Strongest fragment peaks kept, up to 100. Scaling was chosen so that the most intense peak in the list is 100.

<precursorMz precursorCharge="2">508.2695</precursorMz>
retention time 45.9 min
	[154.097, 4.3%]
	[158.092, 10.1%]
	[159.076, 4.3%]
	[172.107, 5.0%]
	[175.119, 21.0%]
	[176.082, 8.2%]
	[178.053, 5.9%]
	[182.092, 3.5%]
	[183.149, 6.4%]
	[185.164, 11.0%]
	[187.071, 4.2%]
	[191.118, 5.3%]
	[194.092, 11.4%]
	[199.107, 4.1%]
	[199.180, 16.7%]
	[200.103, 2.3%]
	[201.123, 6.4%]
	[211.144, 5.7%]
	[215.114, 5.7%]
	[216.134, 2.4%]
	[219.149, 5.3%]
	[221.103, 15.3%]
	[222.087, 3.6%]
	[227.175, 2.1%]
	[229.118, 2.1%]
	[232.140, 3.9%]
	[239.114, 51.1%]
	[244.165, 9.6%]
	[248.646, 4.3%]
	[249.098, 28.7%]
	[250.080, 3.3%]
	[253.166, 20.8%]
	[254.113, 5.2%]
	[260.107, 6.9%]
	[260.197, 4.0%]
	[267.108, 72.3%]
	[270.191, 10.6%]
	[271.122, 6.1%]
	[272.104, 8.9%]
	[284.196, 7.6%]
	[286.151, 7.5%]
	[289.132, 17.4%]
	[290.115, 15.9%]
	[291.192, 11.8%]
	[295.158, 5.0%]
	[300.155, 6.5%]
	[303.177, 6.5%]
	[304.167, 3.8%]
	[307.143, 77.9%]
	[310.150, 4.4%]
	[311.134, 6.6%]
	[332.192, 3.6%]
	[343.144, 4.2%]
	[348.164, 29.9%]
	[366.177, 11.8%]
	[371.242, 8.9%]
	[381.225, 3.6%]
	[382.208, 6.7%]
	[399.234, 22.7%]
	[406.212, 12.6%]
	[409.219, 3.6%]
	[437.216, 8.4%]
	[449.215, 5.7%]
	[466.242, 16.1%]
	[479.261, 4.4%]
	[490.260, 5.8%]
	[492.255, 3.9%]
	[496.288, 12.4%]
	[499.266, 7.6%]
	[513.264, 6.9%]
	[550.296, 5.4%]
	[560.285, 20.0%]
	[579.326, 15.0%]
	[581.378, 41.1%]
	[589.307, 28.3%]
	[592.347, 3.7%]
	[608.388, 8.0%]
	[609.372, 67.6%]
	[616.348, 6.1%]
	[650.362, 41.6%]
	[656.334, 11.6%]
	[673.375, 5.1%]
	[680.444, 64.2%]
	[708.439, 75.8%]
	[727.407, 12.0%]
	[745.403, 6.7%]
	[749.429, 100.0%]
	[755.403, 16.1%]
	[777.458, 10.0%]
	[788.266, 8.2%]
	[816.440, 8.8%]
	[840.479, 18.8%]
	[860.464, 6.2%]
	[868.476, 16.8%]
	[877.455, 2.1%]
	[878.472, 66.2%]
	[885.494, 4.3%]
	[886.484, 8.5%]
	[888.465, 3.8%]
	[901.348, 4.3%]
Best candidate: HEVALYAGR
ID confidence: 0.99
Calculated monoisotopic mass: 1014.5247 Da | Explained intensity: 37% | Backbone bonds with an ion: 8 of 8 | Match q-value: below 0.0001 | Protein's organism: Ruegeria pomeroyi | Measured neutral mass: 1014.524 Da | Order not fixed by the main ion series: none
Fragment assignments: 175.119 y1, 232.140 y2, 303.177 y3, 466.242 y4, 579.326 y5, 650.362 y6, 749.429 y7, 878.472 y8, 267.108 b2, 366.177 b3, 437.216 b4, 550.296 b5, 158.092 y1-17, 215.114 y2-17, 286.151 y3-17, 449.215 y4-17, 860.464 y8-18, 249.098 b2-18, 348.164 b3-18, 239.114 a2, 409.219 a4, 499.266 p-18^2+, 284.196 int(VAL), 300.155 int(EVA)
Another precursor seems to contribute: LREPIVC[Carbamidomethyl]K, charge 2, m/z 507.79; its peaks: 270.191 b2, 307.143 y2, 399.234 b3, 406.212 y3, 496.288 b4, 609.372 b5, 616.348 y5, 708.439 b6

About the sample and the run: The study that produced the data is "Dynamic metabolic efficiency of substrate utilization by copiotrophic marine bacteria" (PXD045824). The study's record names Alteromonas macleodii and Ruegeria pomeroyi DSS-3. Conditions of this sample: strain: DSS-3; material: cells; medium: acetate. For digestion, trypsin was used. The instrument used was Orbitrap Fusion.